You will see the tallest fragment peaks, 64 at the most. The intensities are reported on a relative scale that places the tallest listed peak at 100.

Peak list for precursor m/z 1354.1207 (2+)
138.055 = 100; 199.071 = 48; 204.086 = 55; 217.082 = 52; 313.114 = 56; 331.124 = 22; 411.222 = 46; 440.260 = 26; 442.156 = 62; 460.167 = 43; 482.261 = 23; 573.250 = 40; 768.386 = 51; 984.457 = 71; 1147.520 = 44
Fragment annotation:
411.222 y_3 +TYK
482.261 y_4 +A
768.386 y_7 +GTQ
984.457 y_9 +SE
1147.520 y_10 +Y
331.124 b_3 +ENS
460.167 b_4 +E
573.250 b_5 +I
313.114 b_3-H2O
442.156 b_4-H2O
199.071 int(SE-H2O)
217.082 int(SE)
Proposed peptide: ENSEILSGSWSEQLYSEGTQATYK
Reliability: fairly high, 90%
Competing matches: -
Modified residues: none | Molecular formula: C117H175N29O45 | Theoretical neutral mass: 2706.2297 Da | Matched intensity: 76% | Bond coverage: 8 of 23 | Measured neutral mass: 2706.227 Da

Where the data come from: Taxon: Rattus norvegicus. Digestion: trypsin.